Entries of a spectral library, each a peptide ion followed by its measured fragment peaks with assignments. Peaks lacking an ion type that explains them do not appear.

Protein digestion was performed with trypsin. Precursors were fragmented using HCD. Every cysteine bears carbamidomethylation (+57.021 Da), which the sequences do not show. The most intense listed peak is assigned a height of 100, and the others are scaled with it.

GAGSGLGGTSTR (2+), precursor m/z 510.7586
| 101.071 | 22 | <a2>
| 129.066 | 38 | <b2>
| 158.093 | 13 | <a3>
| 175.120 | 44 | <y1>
| 186.088 | 13 | <b3>
| 198.087 | 15 | <int. AGS-18>
| 202.082 | 19 | <int. GSG>
| 216.098 | 12 | <int. AGS>
| 258.145 | 15 | <int. SGL>
| 425.216 | 14 | <b6-18>
| 521.270 | 26 | <y5>
| 578.291 | 100 | <y6>
| 691.378 | 13 | <y7>
| 748.392 | 46 | <y8>
| 835.421 | 21 | <y9>
| 892.444 | 16 | <y10>
Posterior probability: 0.99

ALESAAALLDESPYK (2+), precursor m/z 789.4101
| 102.056 | 15 | <E immonium>
| 129.103 | 36 | <y1-18>
| 130.087 | 15 | <y1-17>
| 136.076 | 53 | <Y immonium>
| 147.113 | 29 | <y1>
| 157.134 | 100 | <a2>
| 185.129 | 91 | <b2>
| 212.104 | 13 | <int. SAA-18>
| 215.140 | 20 | <int. LE-28>
| 230.115 | 23 | <int. SAA>
| 243.134 | 26 | <int. LE>
| 301.151 | 12 | <int. SAAA>
| 314.171 | 20 | <b3>
| 407.229 | 53 | <y3>
| 472.242 | 11 | <b5>
| 494.263 | 43 | <y4>
| 623.302 | 20 | <y5>
| 964.501 | 43 | <y8>
| 1035.540 | 50 | <y9>
| 1106.574 | 48 | <y10>
| 1177.601 | 15 | <y11>
| 1264.647 | 21 | <y12>
| 1393.690 | 12 | <y13>
Posterior probability: 0.99

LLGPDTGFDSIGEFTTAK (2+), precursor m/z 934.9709
| 120.081 | 100 | <F immonium>
| 127.087 | 23 | <int. GP-28>
| 129.102 | 41 | <y1-18>
| 130.086 | 24 | <y1-17>
| 147.113 | 61 | <y1>
| 155.082 | 38 | <int. GP>
| 185.092 | 19 | <int. PD-28>
| 187.071 | 15 | <int. GE>
| 199.181 | 85 | <a2>
| 200.140 | 17 | <y2-18>
| 201.124 | 23 | <y2-17>
| 213.087 | 43 | <int. PD>
| 217.081 | 23 | <int. DT>
| 218.149 | 27 | <y2>
| 227.176 | 48 | <b2>
| 249.125 | 15 | <int. FT>
| 270.109 | 66 | <int. GPD>
| 296.123 | 16 | <int. PDT-18>
| 314.135 | 22 | <int. PDT>
| 319.197 | 34 | <y3>
| 371.156 | 35 | <int. GPDT>
| 420.245 | 28 | <y4>
| 567.315 | 31 | <y5>
| 753.377 | 86 | <y7>
| 793.377 | 50 | <y15^2>
| 812.880 | 38 | <y16-18^2>
| 813.370 | 23 | <y16-17^2>
| 821.884 | 37 | <y16^2>
| 822.389 | 49 | <y16^2 13C>
| 866.460 | 25 | <y8>
| 953.490 | 57 | <y9>
| 1068.523 | 63 | <y10>
| 1215.596 | 36 | <y11>
| 1272.611 | 67 | <y12>
| 1373.653 | 34 | <y13>
| 1642.747 | 24 | <y16>
Posterior probability: 0.99